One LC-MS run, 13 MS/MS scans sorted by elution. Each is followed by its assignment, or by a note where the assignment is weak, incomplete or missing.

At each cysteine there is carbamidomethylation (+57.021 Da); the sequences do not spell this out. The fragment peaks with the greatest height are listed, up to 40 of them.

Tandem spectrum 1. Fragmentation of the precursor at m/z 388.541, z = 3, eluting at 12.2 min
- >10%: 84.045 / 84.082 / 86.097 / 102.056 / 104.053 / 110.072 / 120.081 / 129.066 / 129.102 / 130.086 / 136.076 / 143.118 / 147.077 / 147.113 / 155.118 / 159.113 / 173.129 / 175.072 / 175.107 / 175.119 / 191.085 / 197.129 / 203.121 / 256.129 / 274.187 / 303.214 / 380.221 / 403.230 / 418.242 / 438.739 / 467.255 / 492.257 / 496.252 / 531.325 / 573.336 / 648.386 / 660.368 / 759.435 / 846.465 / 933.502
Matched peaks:
  147.113 y1
  303.214 y2
  418.242 y3
  531.325 y4
  660.368 y5
  759.435 y6
  380.221 y6²⁺
  846.465 y7
  933.502 y8
  467.255 y8²⁺
  129.102 y1-H2O
  130.086 y1-NH3
  203.121 a2
  147.077 int. SS-CO
  175.072 int. SS
  84.045 imm(E-H2O)
  84.082 imm(K-NH3)
  86.097 imm(L/I)
  102.056 imm(E)
  104.053 imm(M)
Putative peptide: VMSSVEIDRK (very strong)
PTMs: none | Share of listed intensity explained: 54% | Protein match: Lipoprotein (MXAN_6185, Q1CZ57) | Position in protein: 111-120 | Species: Myxococcus xanthus

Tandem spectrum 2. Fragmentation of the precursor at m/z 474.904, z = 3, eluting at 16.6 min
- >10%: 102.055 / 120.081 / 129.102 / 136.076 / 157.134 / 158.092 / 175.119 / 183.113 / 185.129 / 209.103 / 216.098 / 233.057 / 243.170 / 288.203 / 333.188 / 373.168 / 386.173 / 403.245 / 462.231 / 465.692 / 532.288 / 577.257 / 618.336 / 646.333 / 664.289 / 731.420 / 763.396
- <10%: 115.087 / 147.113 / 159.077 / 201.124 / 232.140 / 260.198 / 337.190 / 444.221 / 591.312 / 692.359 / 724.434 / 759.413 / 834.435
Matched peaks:
  175.119 y1
  232.140 y2
  333.188 y3
  462.231 y4
  577.257 y5
  664.289 y6
  403.245 b3
  532.288 b4
  646.333 b5
  759.413 b6
  158.092 y1-NH3
  444.221 y4-H2O
  618.336 a5
  731.420 a6
  159.077 int. TG
  183.113 int. IS-H2O
  201.124 int. IS
  102.055 imm(E)
  120.081 imm(F)
Putative peptide: RFVENISDETGR (very strong)
PTMs: none | Share of listed intensity explained: 55% | Protein match: Lipoprotein (MXAN_3690, Q1D646) | Position in protein: 247-258 | Species: Myxococcus xanthus

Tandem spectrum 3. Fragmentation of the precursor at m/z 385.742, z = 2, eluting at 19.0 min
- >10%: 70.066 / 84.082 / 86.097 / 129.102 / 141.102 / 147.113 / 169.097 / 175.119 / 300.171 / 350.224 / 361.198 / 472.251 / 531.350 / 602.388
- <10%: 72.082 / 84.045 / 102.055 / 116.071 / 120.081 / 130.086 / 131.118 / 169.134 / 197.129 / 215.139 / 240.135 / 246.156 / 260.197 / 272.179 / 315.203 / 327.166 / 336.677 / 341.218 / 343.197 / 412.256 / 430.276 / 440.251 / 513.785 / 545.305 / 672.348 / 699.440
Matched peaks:
  147.113 y1
  260.197 y2
  531.350 y5
  602.388 y6
  699.440 y7
  350.224 y7²⁺
  169.097 b2
  240.135 b3
  327.166 b4
  129.102 y1-H2O
  130.086 y1-NH3
  341.218 y7-H2O²⁺
  141.102 a2
  343.197 int. ASAL
  440.251 int. PASAL
  70.066 imm(P)
  84.082 imm(K-NH3)
  86.097 imm(L/I)
Putative peptide: APASALLK (very strong)
PTMs: none | Share of listed intensity explained: 74% | Protein match: Lipoprotein (MXAN_2563, Q1D991) | Position in protein: 355-362 | Species: Myxococcus xanthus

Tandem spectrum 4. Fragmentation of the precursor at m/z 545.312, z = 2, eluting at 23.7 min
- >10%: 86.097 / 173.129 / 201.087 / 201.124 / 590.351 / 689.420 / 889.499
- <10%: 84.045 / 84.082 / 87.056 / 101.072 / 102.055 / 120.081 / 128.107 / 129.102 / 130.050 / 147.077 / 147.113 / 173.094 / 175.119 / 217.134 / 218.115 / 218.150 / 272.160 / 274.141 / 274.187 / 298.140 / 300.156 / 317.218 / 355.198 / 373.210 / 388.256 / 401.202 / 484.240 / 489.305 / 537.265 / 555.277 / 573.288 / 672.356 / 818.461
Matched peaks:
  147.113 y1
  218.150 y2
  317.218 y3
  388.256 y4
  489.305 y5
  590.351 y6
  689.420 y7
  818.461 y8
  889.499 y9
  201.124 b2
  272.160 b3
  401.202 b4
  129.102 y1-H2O
  173.129 a2
  373.210 a4
  173.094 int. TA
  201.087 int. AE
  274.141 int. TTA
  300.156 int. AEV
  84.045 imm(E-H2O)
  84.082 imm(K-NH3)
  86.097 imm(L/I)
  102.055 imm(E)
Putative peptide: SIAEVTTAVAK (very strong)
PTMs: none | Share of listed intensity explained: 85% | Protein match: histidine kinase (MXAN_0712, Q1DEE3) | Position in protein: 222-232 | Species: Myxococcus xanthus

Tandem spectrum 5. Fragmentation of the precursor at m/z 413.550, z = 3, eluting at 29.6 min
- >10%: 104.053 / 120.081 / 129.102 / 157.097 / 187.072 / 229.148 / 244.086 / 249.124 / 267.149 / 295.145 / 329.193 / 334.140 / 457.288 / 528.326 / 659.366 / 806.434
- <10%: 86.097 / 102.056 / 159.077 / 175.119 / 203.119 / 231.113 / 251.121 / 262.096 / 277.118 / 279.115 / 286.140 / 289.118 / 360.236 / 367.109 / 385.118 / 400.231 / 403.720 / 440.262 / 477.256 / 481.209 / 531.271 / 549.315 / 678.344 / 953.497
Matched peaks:
  360.236 y3
  457.288 y4
  229.148 y4²⁺
  528.326 y5
  659.366 y6
  806.434 y7
  403.720 y7²⁺
  953.497 y8
  477.256 y8²⁺
  157.097 b2
  286.140 b3
  440.262 y4-NH3
  129.102 a2
  159.077 int. GE-CO
  187.072 int. GE
  249.124 int. EF-CO
  251.121 int. FM-CO
  267.149 int. FF-CO
  277.118 int. EF
  279.115 int. FM
  295.145 int. FF
  334.140 int. GEF
  481.209 int. GEFF
  102.056 imm(E)
  104.053 imm(M)
  120.081 imm(F)
Putative peptide: VGEFFMAPGRK (very strong)
PTMs: none | Share of listed intensity explained: 79% | Protein match: FHA domain/TonB domain protein (MXAN_4867, Q1D2U8) | Position in protein: 205-215 | Species: Myxococcus xanthus

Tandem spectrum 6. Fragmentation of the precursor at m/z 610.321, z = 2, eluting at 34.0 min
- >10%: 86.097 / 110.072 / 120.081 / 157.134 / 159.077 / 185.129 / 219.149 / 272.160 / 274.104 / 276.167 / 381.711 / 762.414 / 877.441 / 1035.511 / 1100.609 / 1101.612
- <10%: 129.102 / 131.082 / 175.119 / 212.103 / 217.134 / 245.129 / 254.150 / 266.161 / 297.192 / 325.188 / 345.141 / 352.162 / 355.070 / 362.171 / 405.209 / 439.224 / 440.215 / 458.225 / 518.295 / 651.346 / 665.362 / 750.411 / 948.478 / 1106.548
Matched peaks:
  175.119 y1
  276.167 y2
  405.209 y3
  518.295 y4
  665.362 y5
  762.414 y6
  381.711 y6²⁺
  877.441 y7
  439.224 y7²⁺
  948.478 y8
  1035.511 y9
  1106.548 y10
  185.129 b2
  272.160 b3
  458.225 b5
  254.150 b3-H2O
  325.188 b4-H2O
  440.215 b5-H2O
  157.134 a2
  131.082 int. AS-CO
  159.077 int. AS
  217.134 int. PF-CO
  245.129 int. PF
  274.104 int. SAD
  345.141 int. ASAD
  86.097 imm(L/I)
  120.081 imm(F)
Putative peptide: LASADPFLETR (very strong)
PTMs: none | Share of listed intensity explained: 84% | Protein match: Lipoprotein (MXAN_3690, Q1D646) | Position in protein: 264-274 | Species: Myxococcus xanthus
Another precursor seems to contribute: VFDVHKPGPVVVETFR, 3+, precursor 609.34. Ions: b3 362.171, y5 651.346, y6 750.411, y10 1100.609

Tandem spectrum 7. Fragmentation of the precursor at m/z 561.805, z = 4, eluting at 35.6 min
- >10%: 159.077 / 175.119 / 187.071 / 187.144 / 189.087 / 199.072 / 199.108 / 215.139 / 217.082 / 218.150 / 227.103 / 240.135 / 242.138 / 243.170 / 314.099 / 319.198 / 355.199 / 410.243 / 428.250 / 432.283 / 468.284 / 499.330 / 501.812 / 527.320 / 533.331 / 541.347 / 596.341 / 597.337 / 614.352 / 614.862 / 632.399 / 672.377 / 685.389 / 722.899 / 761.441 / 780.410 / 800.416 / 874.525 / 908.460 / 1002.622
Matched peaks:
  218.150 y2
  319.198 y3
  432.283 y4
  533.331 y5
  632.399 y6
  761.441 y7
  874.525 y8
  1002.622 y9
  501.812 y9²⁺
  614.862 y11²⁺
  410.243 y11³⁺
  672.377 y12²⁺
  722.899 y13²⁺
  780.410 y14²⁺
  428.250 b4
  527.320 b5
  614.352 b6
  685.389 b7
  800.416 b8
  596.341 b6-H2O
  159.077 int. SA
  187.071 int. GE
  187.144 int. TL-CO
  189.087 int. DT-CO
  199.072 int. DT-H2O
  199.108 int. PE-CO
  215.139 int. TL
  217.082 int. DT
  227.103 int. PE
  355.199 int. PEK
  468.284 int. PEKL
Putative peptide: KLGEVSADTDPEKLEVTLTAK (very strong)
PTMs: none | Share of listed intensity explained: 85% | Protein match: Protein translocase subunit SecD (secD, Q1D3B6) | Position in protein: 100-120 | Species: Myxococcus xanthus

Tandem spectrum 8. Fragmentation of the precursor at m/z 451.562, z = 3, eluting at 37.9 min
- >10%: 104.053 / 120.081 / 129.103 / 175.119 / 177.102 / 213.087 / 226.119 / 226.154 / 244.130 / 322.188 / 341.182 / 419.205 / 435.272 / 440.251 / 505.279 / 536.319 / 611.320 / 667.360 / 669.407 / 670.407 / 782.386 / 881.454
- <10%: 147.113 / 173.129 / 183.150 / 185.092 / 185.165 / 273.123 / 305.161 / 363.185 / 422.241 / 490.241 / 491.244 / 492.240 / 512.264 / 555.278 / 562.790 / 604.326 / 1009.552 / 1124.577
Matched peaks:
  175.119 y1
  322.188 y2
  435.272 y3
  536.319 y4
  667.360 y5
  782.386 y6
  881.454 y7
  1009.552 y8
  505.279 y8²⁺
  1124.577 y9
  562.790 y9²⁺
  611.320 y10²⁺
  305.161 y2-NH3
  185.092 int. PD-CO
  213.087 int. PD
  244.130 int. DK
  341.182 int. PDK
  440.251 int. PDKV
  555.278 int. PDKVD
  104.053 imm(M)
  120.081 imm(F)
Putative peptide: MPDKVDMTIFR (very strong)
PTMs: none | Share of listed intensity explained: 66% | Protein match: Isocitrate dehydrogenase [NADP] (icd, Q1D6J3) | Position in protein: 137-147 | Species: Myxococcus xanthus

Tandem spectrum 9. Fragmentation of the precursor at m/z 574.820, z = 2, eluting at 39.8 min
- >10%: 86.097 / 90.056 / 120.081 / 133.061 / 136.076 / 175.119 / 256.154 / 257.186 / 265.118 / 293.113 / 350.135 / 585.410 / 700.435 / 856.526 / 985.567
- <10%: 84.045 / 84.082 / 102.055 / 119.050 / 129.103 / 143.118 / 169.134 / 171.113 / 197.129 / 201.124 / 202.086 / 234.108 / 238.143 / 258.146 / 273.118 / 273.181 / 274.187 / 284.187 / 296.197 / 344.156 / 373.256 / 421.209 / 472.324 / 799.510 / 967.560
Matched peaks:
  175.119 y1
  274.187 y2
  373.256 y3
  472.324 y4
  585.410 y5
  700.435 y6
  799.510 y7
  856.526 y8
  985.567 y9
  293.113 b2
  350.135 b3
  967.560 y9-H2O
  265.118 a2
  84.045 imm(E-H2O)
  86.097 imm(L/I)
  102.055 imm(E)
  136.076 imm(Y)
Putative peptide: YEGVDLVVVR (very strong)
PTMs: none | Share of listed intensity explained: 57% | Protein match: Isocitrate dehydrogenase, NAD-dependent (MXAN_6337, Q1CYR1) | Position in protein: 110-119 | Species: Myxococcus xanthus

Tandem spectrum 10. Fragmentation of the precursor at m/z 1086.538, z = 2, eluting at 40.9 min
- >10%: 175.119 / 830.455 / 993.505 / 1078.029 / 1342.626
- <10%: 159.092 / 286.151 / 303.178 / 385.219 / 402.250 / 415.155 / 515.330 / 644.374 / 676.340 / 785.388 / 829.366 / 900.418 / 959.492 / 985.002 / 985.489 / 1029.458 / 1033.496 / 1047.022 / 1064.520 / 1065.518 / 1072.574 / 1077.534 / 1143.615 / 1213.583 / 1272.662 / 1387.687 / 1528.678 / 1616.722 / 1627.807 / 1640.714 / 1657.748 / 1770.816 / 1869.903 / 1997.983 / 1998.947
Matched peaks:
  175.119 y1
  303.178 y2
  402.250 y3
  515.330 y4
  644.374 y5
  830.455 y6
  959.492 y7
  1072.574 y8
  1143.615 y9
  1272.662 y10
  1387.687 y11
  993.505 y17²⁺
  415.155 b5
  785.388 b8
  900.418 b9
  1029.458 b10
  1213.583 b12
  1342.626 b13
  1657.748 b15
  829.366 b15²⁺
  1770.816 b16
  1869.903 b17
  1997.983 b18
  286.151 y2-NH3
  385.219 y3-NH3
  1627.807 y13-NH3
  985.002 y17-NH3²⁺
  1640.714 b15-NH3
  1077.534 p-H2O²⁺
  1078.029 p-NH3²⁺
  159.092 imm(W)
Putative peptide: ADGGNITRDEALEWELVQR (very strong)
PTMs: none | Share of listed intensity explained: 91% | Protein match: Lipoprotein (MXAN_0662, Q1DEJ3) | Position in protein: 139-157 | Species: Myxococcus xanthus

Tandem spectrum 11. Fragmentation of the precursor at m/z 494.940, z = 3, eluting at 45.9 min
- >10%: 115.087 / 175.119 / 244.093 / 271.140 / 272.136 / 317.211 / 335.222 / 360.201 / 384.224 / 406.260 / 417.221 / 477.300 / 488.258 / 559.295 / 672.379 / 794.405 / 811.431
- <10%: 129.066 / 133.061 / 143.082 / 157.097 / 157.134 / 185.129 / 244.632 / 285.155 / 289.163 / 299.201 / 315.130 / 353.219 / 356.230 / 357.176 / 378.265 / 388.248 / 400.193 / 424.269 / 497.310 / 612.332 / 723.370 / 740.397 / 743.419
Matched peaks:
  175.119 y1
  289.163 y2
  360.201 y3
  417.221 y4
  488.258 y5
  244.632 y5²⁺
  559.295 y6
  672.379 y7
  743.419 y8
  157.097 b2
  271.140 b3
  384.224 b4
  497.310 b5
  612.332 b6
  740.397 b7
  811.431 b8
  272.136 y2-NH3
  400.193 y4-NH3
  723.370 b7-NH3
  794.405 b8-NH3
  356.230 a4
  115.087 int. AA-CO
  129.066 int. AG
  143.082 int. AA
  157.134 int. AL-CO
  185.129 int. AL
  244.093 int. DQ
  285.155 int. GNL
  315.130 int. DQA
  357.176 int. LDQ
Putative peptide: VGNLLDQALAAGANR (very strong)
PTMs: none | Share of listed intensity explained: 76% | Protein match: 28 kDa outer membrane protein (MXAN_7203, Q1CWA7) | Position in protein: 140-154 | Species: Myxococcus xanthus

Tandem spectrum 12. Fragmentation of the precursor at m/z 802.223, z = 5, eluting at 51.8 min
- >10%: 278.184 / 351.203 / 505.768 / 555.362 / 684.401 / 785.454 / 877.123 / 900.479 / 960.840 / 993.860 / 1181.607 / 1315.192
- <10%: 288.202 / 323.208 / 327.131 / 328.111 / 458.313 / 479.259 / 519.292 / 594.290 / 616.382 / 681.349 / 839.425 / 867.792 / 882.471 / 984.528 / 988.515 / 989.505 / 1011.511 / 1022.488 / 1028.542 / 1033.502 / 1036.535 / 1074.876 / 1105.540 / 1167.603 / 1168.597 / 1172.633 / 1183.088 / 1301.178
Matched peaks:
  288.202 y2
  458.313 y4
  555.362 y5
  278.184 y5²⁺
  684.401 y6
  785.454 y7
  900.479 y8
  1028.542 y9
  616.382 b5
  988.515 b8
  1172.633 b10
  1181.607 b21²⁺
  839.425 b23³⁺
  1315.192 b24²⁺
  877.123 b24³⁺
  960.840 b27³⁺
  993.860 b28³⁺
  1036.535 b29³⁺
  1074.876 b30³⁺
  882.471 y8-H2O
  1011.511 y9-NH3
  505.768 y9-H2O²⁺
  1167.603 y11-NH3
  681.349 y13-NH3²⁺
  351.203 int. PPGV
  479.259 int. PPGVQ
  519.292 int. PGLPPG
  594.290 int. PPGVQD
  1168.597 y11-NH3+i
Putative peptide: KVQFIQEDLAIVDTTHEVTGHPGLPPGVQDTEPGLLR (strong)
PTMs: none | Share of listed intensity explained: 86% | Protein match: DUF4440 domain-containing protein (MXAN_4269, Q1D4H9) | Position in protein: 99-135 | Species: Myxococcus xanthus

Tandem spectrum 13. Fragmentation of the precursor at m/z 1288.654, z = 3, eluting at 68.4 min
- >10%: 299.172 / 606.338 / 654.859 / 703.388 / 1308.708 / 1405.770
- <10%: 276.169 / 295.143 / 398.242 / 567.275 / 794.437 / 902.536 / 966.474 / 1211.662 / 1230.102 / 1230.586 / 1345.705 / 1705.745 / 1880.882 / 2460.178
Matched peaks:
  902.536 y8
  1211.662 y11
  606.338 y11²⁺
  1308.708 y12
  654.859 y12²⁺
  1405.770 y13
  703.388 y13²⁺
  299.172 b3
  398.242 b4
  1880.882 b19
  1230.102 b24²⁺
  567.275 b6-NH3
  295.143 int. FF
Putative peptide: AQVVGEASGGEEKPEPMALFFANVPPPPDVTEVSLVR (weak)

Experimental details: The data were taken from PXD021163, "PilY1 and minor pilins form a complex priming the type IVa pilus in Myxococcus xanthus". Derived from Myxococcus xanthus DK 1622. Proteins were digested with trypsin. Mass spectrometer used: Q Exactive.